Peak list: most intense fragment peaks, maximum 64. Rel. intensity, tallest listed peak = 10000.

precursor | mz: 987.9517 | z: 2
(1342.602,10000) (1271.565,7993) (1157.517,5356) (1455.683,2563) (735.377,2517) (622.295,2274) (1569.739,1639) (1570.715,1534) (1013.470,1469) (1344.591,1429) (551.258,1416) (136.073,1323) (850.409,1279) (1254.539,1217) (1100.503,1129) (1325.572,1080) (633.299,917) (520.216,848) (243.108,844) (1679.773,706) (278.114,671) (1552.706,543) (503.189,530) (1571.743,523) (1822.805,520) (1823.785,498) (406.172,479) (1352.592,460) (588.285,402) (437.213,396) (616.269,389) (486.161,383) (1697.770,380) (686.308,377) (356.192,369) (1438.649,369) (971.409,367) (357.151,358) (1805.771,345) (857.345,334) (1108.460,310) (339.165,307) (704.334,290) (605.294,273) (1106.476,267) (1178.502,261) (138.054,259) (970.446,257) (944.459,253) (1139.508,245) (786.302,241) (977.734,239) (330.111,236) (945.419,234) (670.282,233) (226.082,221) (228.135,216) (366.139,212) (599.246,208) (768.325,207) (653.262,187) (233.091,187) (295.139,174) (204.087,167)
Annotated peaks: 437.213 y3 +RDF, 551.258 y4 +N, 622.295 y5 +A, 735.377 y6 +L, 850.409 y7 +D, 1013.470 y8 +Y, 1100.503 y9 +S, 1157.517 y10 +G, 1271.565 y11 +N, 1342.602 y12 +A, 1455.683 y13 +L, 1569.739 y14 +N, 278.114 b2 +YN, 406.172 b3 +Q, 520.216 b4 +N, 633.299 b5 +L, 704.334 b6 +A, 1139.508 y10-H2O, 1254.539 y11-NH3, 1325.572 y12-NH3, 1438.649 y13-NH3, 1552.706 y14-NH3, 1679.773 y15-H2O, 503.189 b4-NH3, 616.269 b5-NH3, 1108.460 b10-NH3, 228.135 internal NL, 243.108 internal NQ, 356.192 internal QNL, 357.151 internal NQN
Candidates:
* YNQNLANGSYDLANRDF 0.99
Monoisotopic mass: 1973.8868 Da; Precursor error: +1.1 ppm; Matched intensity: 78%; Bond coverage: 13 of 16; Organism: Homo sapiens; Order not fixed by the main ion series: Y1-N2, R15-F17

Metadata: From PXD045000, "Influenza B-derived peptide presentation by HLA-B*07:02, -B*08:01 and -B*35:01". Sample species: Homo sapiens. Recorded for this sample: strain: C1R.B*07:02; material: B-lymphoblastoid cells; genotype: transfected with HLA-B*07:02; treatment: uninfected; extract: HLA class I peptides immunopurified with W6/32 antibody; fraction: pool 8. Digestion enzyme: none used. Analysis was carried out on Q Exactive.